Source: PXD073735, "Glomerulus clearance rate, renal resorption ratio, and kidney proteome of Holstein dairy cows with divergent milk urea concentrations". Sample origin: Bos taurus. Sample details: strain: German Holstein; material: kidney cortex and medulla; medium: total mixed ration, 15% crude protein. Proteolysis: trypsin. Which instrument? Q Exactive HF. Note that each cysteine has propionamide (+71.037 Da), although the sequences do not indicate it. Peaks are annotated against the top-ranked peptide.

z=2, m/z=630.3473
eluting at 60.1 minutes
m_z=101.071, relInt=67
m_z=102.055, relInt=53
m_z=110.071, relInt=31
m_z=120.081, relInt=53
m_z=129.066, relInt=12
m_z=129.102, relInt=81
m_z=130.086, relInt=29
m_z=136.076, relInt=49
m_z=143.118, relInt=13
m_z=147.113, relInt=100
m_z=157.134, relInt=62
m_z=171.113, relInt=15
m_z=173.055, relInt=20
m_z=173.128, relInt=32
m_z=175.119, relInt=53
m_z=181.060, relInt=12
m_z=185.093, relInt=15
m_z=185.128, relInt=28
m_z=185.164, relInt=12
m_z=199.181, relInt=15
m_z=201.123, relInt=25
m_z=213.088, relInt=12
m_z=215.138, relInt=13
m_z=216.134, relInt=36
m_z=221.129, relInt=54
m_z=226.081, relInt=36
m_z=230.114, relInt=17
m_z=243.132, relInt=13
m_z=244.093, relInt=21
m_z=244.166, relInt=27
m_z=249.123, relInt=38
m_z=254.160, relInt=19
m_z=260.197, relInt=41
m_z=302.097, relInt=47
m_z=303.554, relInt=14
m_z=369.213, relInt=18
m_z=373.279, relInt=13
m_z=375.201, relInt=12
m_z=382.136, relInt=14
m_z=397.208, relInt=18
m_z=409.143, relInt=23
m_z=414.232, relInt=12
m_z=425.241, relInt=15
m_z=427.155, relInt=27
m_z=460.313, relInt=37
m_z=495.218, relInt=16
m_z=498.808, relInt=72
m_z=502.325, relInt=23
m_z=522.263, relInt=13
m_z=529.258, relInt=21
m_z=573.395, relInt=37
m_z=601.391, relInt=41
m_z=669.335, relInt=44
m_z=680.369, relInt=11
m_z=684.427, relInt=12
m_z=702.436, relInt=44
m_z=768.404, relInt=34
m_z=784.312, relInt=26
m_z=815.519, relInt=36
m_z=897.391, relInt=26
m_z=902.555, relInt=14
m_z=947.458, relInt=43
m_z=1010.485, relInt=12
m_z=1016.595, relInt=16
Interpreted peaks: 147.113 is y1, 260.197 is y2, 373.279 is y3, 460.313 is y4, 573.395 is y5, 702.436 is y6, 815.519 is y7, 902.555 is y8, 1016.595 is y9, 244.093 is b2, 129.102 is y1-18, 130.086 is y1-17, 684.427 is y6-18, 226.081 is b2-18, 427.155 is b4-18, 102.055 is a1
Possible identities: {"ENNSLEISLIK": "very high, 99%"}
Formula: C54H94N14O20
Monoisotopic mass: 1258.6769 Da
Error: +2.5 ppm
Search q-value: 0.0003
Taxon: Bos taurus
Observed mass: 1258.680 Da
Stretches of unproven order: E1-N2